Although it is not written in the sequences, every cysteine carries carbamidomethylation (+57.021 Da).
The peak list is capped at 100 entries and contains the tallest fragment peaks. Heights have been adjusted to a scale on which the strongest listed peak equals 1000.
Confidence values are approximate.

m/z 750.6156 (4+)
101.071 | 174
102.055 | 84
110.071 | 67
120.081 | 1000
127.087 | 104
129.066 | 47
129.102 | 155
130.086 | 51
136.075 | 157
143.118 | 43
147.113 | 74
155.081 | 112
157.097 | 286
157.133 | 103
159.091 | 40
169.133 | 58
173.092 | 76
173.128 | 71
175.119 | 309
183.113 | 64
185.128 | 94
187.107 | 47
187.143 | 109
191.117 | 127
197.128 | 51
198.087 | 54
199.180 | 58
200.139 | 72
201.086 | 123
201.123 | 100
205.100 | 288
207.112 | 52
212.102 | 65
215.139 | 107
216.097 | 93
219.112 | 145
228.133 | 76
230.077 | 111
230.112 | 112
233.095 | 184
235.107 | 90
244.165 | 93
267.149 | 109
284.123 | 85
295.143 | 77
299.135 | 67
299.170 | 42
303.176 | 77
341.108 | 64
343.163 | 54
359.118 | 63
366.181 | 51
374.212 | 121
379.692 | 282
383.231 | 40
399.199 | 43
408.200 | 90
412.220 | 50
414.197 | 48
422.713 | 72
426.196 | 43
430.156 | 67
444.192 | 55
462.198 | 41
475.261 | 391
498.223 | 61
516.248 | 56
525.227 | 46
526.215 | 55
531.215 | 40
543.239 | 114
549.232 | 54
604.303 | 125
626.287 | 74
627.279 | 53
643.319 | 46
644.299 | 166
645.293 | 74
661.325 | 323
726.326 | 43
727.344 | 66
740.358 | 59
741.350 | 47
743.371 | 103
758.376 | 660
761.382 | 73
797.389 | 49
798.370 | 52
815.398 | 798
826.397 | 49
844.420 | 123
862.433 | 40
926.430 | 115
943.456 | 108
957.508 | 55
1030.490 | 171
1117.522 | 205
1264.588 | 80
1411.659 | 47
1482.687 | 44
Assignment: TMTQSLVTLAEDNIAFFSSQGPGETAQR
Confidence: 99%
Runners-up: -
Elemental formula: C128H203N35O46S
Theoretical neutral mass: 2998.4342 Da
Residues the ladder does not order: T1-M2, T3-Q4, L6-V7, L9-I14
Explained peaks:
mz,ion
175.12,y1+
303.18,y2+
374.21,y3+
475.26,y4+
604.30,y5+
661.33,y6+
758.38,y7+
379.69,y7++
815.40,y8+
408.20,y8++
943.46,y9+
1030.49,y10+
1117.52,y11+
1264.59,y12+
1411.66,y13+
1482.69,y14+
233.10,b2+
462.20,b4+
549.23,b5+
761.38,b7+
862.43,b8+
643.32,y6-H2O+
741.35,y7-NH3+
797.39,y8-H2O+
798.37,y8-NH3+
399.20,y8-H2O++
926.43,y9-NH3+
444.19,b4-H2O+
644.30,b6-H2O+
645.29,b6-NH3+
743.37,b7-H2O+
844.42,b8-H2O+
957.51,b9-H2O+
205.10,a2+
127.09,internal GP-CO
155.08,internal GP
157.13,internal LA-CO
173.09,internal TA
173.13,internal SL-CO
183.11,internal SL-H2O
185.13,internal LA
187.14,internal TL-CO
191.12,internal AF-CO
197.13,internal TL-H2O
198.09,internal QS-H2O
200.14,internal NI-CO
201.09,internal AE
201.12,internal SL
207.11,internal FS-CO
212.10,internal GPG
215.14,internal TL
216.10,internal QS
219.11,internal AF
228.13,internal NI
230.08,internal DN
230.11,internal TQ
235.11,internal FS
267.15,internal FF-CO
284.12,internal PGE
295.14,internal FF
299.17,internal NIA
341.11,internal EDN-H2O
359.12,internal EDN
366.18,internal AFF
414.20,internal DNIA
430.16,internal AEDN
101.07,imm(Q)
102.06,imm(E)
120.08,imm(F)

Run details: The sample under study is from Homo sapiens. Conditions of this sample: material: breast tissue section, tumor-distant; clinical group: breast adenocarcinoma; method: label-free LC-MS/MS, Q Exactive. The protease here was trypsin. Fragment ions were generated by HCD.